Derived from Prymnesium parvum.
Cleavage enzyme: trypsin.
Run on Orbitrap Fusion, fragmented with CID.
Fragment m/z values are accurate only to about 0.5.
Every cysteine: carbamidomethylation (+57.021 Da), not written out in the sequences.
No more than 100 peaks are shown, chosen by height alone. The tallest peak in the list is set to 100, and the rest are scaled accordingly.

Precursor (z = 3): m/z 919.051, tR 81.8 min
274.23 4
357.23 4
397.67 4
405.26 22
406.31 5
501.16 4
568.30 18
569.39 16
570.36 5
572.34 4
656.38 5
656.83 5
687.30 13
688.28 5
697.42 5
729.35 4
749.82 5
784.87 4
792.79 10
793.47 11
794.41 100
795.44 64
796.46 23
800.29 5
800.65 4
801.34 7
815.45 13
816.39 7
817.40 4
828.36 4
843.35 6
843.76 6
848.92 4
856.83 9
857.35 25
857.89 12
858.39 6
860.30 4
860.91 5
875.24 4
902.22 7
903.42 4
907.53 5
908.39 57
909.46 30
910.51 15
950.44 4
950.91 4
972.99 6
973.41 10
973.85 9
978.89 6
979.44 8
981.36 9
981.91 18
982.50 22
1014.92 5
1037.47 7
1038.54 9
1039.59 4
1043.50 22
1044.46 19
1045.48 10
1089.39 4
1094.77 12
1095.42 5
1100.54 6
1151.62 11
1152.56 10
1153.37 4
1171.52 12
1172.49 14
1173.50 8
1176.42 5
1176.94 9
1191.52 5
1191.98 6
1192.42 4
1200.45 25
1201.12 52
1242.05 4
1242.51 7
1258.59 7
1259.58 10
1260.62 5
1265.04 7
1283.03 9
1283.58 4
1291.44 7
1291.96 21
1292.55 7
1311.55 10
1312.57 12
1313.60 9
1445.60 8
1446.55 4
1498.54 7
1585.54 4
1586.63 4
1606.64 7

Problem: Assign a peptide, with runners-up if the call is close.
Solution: DLKPDCAGWGASGECNENPEYMVR (high)

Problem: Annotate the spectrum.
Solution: y6 = 794.41; y6 M+1 = 795.44; y7 = 908.39; y7 M+1 = 909.46; y21++ = 1200.45; y3 = 405.26; b9 = 1043.50; y4 = 568.30; b20++ = 1094.77; b11 = 1171.52; y9 or y20++ = 1151.62; y10 = 1311.55; y13++ = 792.79; b18++ = 981.36; y15++ = 856.83; y8 = 1037.47; b12 = 1258.59; b10 = 1100.54; b7 = 800.29; y3 M+1 = 406.31; y5 = 697.42; y10++ = 656.38; y6++ = 397.67; y14++ = 828.36; b6 = 729.35; y2 = 274.23; b3 = 357.23

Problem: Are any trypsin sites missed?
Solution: There are none.

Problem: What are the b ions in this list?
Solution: b3, b6, b7, b9, b10, b11, b12, b18 and b20.